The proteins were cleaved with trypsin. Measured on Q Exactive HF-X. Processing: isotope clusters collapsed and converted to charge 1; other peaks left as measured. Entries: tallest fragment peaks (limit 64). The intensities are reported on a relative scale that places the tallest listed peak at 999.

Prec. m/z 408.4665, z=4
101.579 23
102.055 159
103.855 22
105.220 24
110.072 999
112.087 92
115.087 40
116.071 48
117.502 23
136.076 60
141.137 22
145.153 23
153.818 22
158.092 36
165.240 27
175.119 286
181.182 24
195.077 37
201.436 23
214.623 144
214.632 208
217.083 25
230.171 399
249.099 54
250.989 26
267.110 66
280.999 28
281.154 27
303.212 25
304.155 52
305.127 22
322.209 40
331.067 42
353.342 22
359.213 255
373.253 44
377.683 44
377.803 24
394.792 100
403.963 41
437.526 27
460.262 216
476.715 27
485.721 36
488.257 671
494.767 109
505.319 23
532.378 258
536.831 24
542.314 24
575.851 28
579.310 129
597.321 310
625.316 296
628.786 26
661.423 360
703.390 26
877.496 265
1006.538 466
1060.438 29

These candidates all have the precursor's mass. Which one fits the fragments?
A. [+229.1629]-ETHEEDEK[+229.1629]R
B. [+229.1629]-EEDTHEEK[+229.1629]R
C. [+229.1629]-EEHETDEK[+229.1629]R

It's C: [+229.1629]-EEHETDEK[+229.1629]R. Ion types: b and y; matched: 7 for A, 6 for B and 10 for C.

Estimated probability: 99%
Explained peaks:
immonium E: 102.055
immonium H: 110.072
immonium R-NH3: 112.087
y1-NH3: 158.092
y1: 175.119
TD internal: 217.083
cleaved tag: 230.171
EH-H2O internal: 249.099
EH internal: 267.110
b3-H2O²⁺: 304.155
y3-H2O²⁺: 322.209
b1: 359.213
b4²⁺: 377.683
parent-H2O⁴⁺: 403.963
a2: 460.262
b6-H2O²⁺: 476.715
b6²⁺: 485.721
b2: 488.257
y6-H2O²⁺: 494.767
y2: 532.378
a3: 597.321
b3: 625.316
y3: 661.423
y5: 877.496
y6: 1006.538